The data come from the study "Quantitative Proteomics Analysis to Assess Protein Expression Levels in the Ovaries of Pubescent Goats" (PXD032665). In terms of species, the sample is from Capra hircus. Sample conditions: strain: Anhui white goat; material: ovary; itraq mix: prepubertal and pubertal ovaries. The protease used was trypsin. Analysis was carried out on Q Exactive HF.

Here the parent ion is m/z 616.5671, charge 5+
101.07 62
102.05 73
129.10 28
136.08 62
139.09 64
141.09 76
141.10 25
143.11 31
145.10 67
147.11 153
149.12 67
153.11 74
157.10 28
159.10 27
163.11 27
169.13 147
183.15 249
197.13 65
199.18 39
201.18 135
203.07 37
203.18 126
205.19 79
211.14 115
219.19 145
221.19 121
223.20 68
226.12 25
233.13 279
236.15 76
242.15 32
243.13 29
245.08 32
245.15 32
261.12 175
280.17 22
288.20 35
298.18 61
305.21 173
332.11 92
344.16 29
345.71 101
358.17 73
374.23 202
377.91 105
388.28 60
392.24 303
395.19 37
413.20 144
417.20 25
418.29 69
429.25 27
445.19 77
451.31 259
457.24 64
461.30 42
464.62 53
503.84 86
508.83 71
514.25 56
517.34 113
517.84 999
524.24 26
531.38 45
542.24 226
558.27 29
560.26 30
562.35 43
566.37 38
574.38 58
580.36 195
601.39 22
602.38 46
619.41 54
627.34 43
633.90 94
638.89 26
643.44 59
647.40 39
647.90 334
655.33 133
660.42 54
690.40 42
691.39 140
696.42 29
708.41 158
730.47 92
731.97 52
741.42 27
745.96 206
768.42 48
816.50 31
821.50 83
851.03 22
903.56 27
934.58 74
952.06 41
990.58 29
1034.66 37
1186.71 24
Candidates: {"(+304.21)-SPLK(+304.21)PYPVPISDEILIQEK(+304.21)": 0.99}
Calculated monoisotopic mass: 3077.8145 Da
Explained intensity: 50%
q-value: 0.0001
Observed mass: 3077.799 Da
Order not shown by the fragments: P2-L3, P9-I10, S11-D12, E13-I14
Assigned peaks: imm(Q) = 101.07 | imm(E) = 102.05 | imm(Y) = 136.08 | int PIS = 298.18 | tag ion = 305.21 | y3-H2O++ = 345.71 | int PYP = 358.17 | b1 = 392.24 | int PISD = 413.20 | int ISDE = 445.19 | y1 = 451.31 | int PYPV = 457.24 | a2 = 461.30 | b4-H2O++ = 508.83 | b4++ = 517.84 | int PISDE = 542.24 | y2-H2O = 562.35 | b5++ = 566.37 | a3 = 574.38 | y2 = 580.36 | b3 = 602.38 | b6-H2O++ = 638.89 | int PLK(+304.21) = 643.44 | b6++ = 647.90 | int PISDEI = 655.33 | y3-H2O = 690.40 | y3-NH3 = 691.39 | b7++ = 696.42 | y3 = 708.41 | b8++ = 745.96 | y4 = 821.50 | b10++ = 851.03 | y5 = 934.58 | b12++ = 952.06